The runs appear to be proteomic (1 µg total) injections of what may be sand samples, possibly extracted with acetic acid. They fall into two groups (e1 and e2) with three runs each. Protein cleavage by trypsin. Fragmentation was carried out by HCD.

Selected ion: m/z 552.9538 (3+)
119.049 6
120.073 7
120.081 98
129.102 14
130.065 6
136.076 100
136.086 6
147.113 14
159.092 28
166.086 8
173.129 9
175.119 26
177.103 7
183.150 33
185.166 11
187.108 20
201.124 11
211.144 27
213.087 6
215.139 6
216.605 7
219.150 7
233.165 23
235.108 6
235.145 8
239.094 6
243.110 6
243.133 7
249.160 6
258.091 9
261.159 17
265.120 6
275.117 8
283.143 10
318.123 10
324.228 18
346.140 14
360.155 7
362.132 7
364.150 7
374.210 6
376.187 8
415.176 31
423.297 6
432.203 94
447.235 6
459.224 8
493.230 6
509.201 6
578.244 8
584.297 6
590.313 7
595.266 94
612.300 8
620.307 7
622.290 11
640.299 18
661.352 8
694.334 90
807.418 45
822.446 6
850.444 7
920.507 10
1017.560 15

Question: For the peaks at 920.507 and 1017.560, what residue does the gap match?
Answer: Peak-to-peak difference 97.053; matches proline (P), residue mass 97.053.

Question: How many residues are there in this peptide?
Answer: The peptide is 13 residues long.

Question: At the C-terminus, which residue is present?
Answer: Arginine, i.e. R.

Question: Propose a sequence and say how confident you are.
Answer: {"LFDTYPLLVYPC(+57.02)R": "99%"}

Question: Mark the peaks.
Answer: F immonium = 120.081, Y immonium = 136.076, y1 = 175.119, internal-PL-CO = 183.150, internal-PL = 211.144, y3++ = 216.605, a2 = 233.165, internal-PC(+57.02) = 258.091, b2 = 261.159, internal-TY = 265.120, y2-NH3 = 318.123, internal-PLL = 324.228, internal-FDT-H2O = 346.140, internal-FDT = 364.150, internal-YPL = 374.210, b3 = 376.187, y3-NH3 = 415.176, internal-PLLV = 423.297, y3 = 432.203, b4-H2O = 459.224, y4-NH3 = 578.244, y4 = 595.266, a5 = 612.300, b5-H2O = 622.290, b5 = 640.299, y5 = 694.334, y6 = 807.418, y7 = 920.507, y8 = 1017.560